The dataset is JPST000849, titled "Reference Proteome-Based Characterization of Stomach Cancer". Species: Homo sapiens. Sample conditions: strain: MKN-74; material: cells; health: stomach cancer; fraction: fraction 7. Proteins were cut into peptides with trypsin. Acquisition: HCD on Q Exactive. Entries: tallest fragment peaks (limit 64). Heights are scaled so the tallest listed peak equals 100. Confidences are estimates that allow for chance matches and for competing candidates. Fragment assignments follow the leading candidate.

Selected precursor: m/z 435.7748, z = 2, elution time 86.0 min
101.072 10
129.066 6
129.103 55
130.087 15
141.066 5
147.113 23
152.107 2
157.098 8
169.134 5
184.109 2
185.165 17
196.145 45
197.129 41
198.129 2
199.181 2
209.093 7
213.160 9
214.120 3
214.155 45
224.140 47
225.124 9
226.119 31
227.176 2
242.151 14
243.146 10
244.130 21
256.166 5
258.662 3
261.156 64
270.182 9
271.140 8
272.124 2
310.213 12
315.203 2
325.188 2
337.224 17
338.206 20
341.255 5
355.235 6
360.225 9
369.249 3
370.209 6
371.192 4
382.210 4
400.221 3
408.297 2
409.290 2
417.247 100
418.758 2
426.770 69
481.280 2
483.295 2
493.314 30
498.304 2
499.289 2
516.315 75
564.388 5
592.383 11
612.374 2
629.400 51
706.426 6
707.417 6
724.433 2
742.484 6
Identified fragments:
- y(4), 417.247
- y(5), 516.315
- prec-H2O^2+, 426.770
- y(2), 261.156
- y(1)-H2O, 129.103
- y(6), 629.400
- b(2)-H2O, 224.140
- a(2), 214.155
- b(5)-H2O, 493.314
- y(1), 147.113
- y(2)-NH3, 244.130
- b(3)-NH3, 338.206
- b(3)-H2O, 337.224
- int IV-CO, 185.165
- y(1)-NH3, 130.087
- b(2), 242.151
- b(6)-H2O, 592.383
- a(1), 101.072
- y(2)-H2O, 243.146
- int IV, 213.160
- y(3), 360.225
- int IVG, 270.182
- b(2)-NH3, 225.124
- int VG, 157.098
- int GVN, 271.140
- y(7), 742.484
- b(3), 355.235
- b(7)-NH3, 707.417
- b(7)-H2O, 706.426
- int VGVN, 370.209
- int VGV, 256.166
- y(4)-NH3, 400.221
- y(5)^2+, 258.662
- int IVGV, 369.249
- int VN, 214.120
- y(6)-NH3, 612.374
- y(6)^2+, 315.203
- int LI-CO, 199.181
- int LI, 227.176
- y(5)-NH3, 499.289
- b(7), 724.433
Call: QLIVGVNK
Confidence in the match: probable
PTMs: none
Formula: C39H71N11O11
Cleavages seen: 7 of 7
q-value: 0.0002
Neutral mass: 869.535 Da
Order not fixed by the main ion series: none